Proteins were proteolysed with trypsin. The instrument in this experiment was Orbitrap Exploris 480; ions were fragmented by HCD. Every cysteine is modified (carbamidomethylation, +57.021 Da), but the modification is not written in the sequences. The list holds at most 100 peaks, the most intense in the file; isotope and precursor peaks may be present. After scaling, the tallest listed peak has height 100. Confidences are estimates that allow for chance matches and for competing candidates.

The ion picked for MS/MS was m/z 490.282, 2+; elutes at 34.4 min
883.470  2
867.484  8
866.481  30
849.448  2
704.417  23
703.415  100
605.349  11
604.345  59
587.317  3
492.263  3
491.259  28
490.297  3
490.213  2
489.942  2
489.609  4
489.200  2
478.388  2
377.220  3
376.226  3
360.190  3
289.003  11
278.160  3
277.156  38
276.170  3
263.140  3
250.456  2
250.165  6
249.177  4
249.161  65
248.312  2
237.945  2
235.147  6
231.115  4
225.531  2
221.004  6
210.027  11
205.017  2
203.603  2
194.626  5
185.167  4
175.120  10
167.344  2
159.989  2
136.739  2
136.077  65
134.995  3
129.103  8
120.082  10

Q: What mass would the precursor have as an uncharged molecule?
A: Taking the proton mass 1.00728 off the m/z and then multiplying by 2 gives 978.549 Da.

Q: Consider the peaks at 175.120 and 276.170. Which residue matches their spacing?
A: That is a gap of 101.050, so it matches threonine (T) (residue mass 101.048).

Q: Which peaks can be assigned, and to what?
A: 136.08: immonium Y, 175.12: y(1), 235.15: internal YV-CO, 249.16: a(2), 250.17: a(2) 13C, 263.14: internal YV, 276.17: y(2), 277.16: b(2), 278.16: b(2) 13C, 360.19: y(3)-NH3, 376.23: b(3), 377.22: y(3), 587.32: y(5)-NH3, 604.35: y(5), 605.35: y(5) 13C, 703.42: y(6), 704.42: y(6) 13C, 849.45: y(7)-NH3, 866.48: y(7), 867.48: y(7) 13C

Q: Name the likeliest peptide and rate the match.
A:
#1 LYVLNTTR - near certain, 99%

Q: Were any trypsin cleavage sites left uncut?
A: No site was missed.

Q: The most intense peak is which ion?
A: Ion y(6) is the peak at m/z 703.415: the last 6 residues (VLNTTR), charge 1+.

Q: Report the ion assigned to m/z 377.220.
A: The peak at m/z 377.220 is y(3): the last 3 residues (TTR), charge 1+.